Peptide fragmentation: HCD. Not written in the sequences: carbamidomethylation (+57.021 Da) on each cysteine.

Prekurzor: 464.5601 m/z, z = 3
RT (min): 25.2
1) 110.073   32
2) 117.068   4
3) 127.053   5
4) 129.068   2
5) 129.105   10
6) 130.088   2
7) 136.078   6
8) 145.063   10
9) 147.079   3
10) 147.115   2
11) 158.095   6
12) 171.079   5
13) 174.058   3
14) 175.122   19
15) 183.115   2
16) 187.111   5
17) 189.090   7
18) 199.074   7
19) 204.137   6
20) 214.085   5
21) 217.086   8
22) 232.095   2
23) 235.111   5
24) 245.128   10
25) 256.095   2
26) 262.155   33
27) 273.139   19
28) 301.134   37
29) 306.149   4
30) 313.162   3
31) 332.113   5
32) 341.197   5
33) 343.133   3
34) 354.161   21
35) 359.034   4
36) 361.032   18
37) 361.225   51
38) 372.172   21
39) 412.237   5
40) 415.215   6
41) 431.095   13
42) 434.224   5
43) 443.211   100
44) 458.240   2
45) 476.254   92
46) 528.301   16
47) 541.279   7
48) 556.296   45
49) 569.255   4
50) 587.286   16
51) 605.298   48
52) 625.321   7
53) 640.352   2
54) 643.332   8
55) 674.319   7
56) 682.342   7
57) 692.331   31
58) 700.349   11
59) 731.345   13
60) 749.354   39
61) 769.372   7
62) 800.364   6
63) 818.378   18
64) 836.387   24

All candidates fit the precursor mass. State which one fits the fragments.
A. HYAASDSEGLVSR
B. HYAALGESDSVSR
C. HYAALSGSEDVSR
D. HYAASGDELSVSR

C, namely HYAALSGSEDVSR. Matching b and y ions: 6 for A, 8 for B, 14 for C and 6 for D.

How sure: confident, 99%
Peak labels: immonium H (110.073) | int(SG-CO) (117.068) | int(SG-H2O) (127.053) | immonium Y (136.078) | int(SG) (145.063) | y(1)-NH3 (158.095) | y(1) (175.122) | int(VS) (187.111) | int(SE-CO) (189.090) | int(SE-H2O) (199.074) | int(SGS-H2O) (214.085) | int(SE) (217.086) | int(SGS) (232.095) | int(YA) (235.111) | y(2)-NH3 (245.128) | y(2) (262.155) | a(2) (273.139) | b(2) (301.134) | int(YAA) (306.149) | b(6)-H2O(2+) (313.162) | int(SED) (332.113) | b(3)-H2O (354.161) | y(3) (361.225) | b(3) (372.172) | a(4) (415.215) | b(4) (443.211) | y(4)-H2O (458.240) | y(4) (476.254) | a(5) (528.301) | b(5) (556.296) | y(5)-H2O (587.286) | y(5) (605.298) | b(6)-H2O (625.321) | b(6) (643.332) | y(6)-H2O (674.319) | b(7)-H2O (682.342) | y(6) (692.331) | b(7) (700.349) | y(7)-H2O (731.345) | y(7) (749.354) | b(8)-H2O (769.372) | y(8)-H2O (818.378) | y(8) (836.387)